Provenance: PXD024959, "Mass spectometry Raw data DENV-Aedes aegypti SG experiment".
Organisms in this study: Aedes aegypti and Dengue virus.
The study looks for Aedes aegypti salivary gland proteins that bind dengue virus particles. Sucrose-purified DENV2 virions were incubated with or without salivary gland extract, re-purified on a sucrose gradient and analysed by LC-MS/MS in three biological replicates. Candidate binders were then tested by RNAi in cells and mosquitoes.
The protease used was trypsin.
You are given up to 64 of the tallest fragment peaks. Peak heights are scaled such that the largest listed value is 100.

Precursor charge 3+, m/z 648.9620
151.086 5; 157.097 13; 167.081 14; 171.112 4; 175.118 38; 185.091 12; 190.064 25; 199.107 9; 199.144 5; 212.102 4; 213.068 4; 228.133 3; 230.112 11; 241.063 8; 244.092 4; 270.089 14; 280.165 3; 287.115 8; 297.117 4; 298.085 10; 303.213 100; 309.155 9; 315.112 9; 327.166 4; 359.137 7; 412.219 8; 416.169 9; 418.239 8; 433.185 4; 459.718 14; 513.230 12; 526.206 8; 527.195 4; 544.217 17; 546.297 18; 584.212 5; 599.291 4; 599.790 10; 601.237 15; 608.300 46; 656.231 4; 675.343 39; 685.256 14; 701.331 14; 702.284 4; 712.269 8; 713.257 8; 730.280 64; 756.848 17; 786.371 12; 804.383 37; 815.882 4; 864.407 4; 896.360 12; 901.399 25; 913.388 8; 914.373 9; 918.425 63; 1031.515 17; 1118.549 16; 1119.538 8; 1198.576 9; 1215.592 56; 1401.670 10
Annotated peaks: {"y1": 175.118, "y2": 303.213, "y3": 418.239, "y4": 546.297, "y5": 675.343, "y6": 804.383, "y7": 918.425, "y7++": 459.718, "y8": 1031.515, "y9": 1118.549, "y10": 1215.592, "y10++": 608.300, "y12++": 701.331, "y14++": 815.882, "y15++": 864.407, "b2": 315.112, "b4": 544.217, "b5": 601.237, "b6": 730.280, "y6-H2O": 786.371, "y7-NH3": 901.399, "y10-NH3": 1198.576, "y10-H2O++": 599.291, "y10-NH3++": 599.790, "y13-NH3++": 756.848, "b4-H2O": 526.206, "b4-NH3": 527.195, "b5-NH3": 584.212, "b6-H2O": 712.269, "b6-NH3": 713.257, "b8-H2O": 896.360, "a1": 190.064, "a2": 287.115, "a6": 702.284, "internal PS-CO": 157.097, "internal PS-H2O": 167.081, "internal PT-CO": 171.112, "internal PS": 185.091, "internal PT": 199.107, "internal TQ-H2O": 212.102, "internal LN": 228.133, "internal TQ": 230.112, "internal NE": 244.092, "internal PTQ-H2O": 309.155, "internal PTQ": 327.166, "internal PSLN": 412.219, "internal PTQGE": 513.230}
Likeliest peptide: [Carbamidomethyl]-C[Carbamidomethyl]PTQGEPSLNEEQDKR - probable, 90%
PTMs: carbamidomethylation on the N-terminus and carbamidomethylation on C1
Elemental formula: C77H125N25O32S
Calculated monoisotopic mass: 1943.8643 Da
Precursor error: -0.1 ppm
Backbone bonds with an ion: 14 of 15
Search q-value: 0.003
Residues the ladder does not order: T3-Q4